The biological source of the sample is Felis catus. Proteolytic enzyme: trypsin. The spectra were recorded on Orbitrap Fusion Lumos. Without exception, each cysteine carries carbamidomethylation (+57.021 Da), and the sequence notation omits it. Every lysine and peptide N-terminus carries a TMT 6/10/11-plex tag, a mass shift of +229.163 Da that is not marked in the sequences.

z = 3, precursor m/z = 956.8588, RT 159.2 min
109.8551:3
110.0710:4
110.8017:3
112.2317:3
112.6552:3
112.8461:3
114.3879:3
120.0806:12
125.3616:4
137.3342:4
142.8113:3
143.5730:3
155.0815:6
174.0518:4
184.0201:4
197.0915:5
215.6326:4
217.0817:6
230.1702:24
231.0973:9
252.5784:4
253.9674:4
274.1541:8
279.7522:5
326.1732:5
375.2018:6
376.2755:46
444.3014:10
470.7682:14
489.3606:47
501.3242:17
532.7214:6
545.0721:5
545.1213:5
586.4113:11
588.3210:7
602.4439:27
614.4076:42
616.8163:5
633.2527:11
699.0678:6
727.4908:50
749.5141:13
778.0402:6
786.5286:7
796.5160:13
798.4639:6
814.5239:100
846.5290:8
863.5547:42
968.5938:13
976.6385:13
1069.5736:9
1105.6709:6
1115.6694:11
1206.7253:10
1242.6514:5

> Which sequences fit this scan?
  TIGLLSPGFSEDSETEINFLLK	high, 99%

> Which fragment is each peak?
814.5239 is b6, 727.4908 is b5, 489.3606 is y2, 376.2755 is y1, 614.4076 is b4, 863.5547 is y5, 602.4439 is y3, 230.1702 is whole tag, 501.3242 is b3, 796.5160 is b6-H2O, 968.5938 is b8, 749.5141 is y4, 976.6385 is y6, 120.0806 is immonium F, 1115.6694 is b9, 633.2527 is internal PGFSED, 586.4113 is a4, 444.3014 is b2, 1206.7253 is y8, 231.0973 is internal ET, 846.5290 is y5-NH3, 786.5286 is a6, 217.0817 is internal SE, 375.2018 is internal INF, 155.0815 is internal PG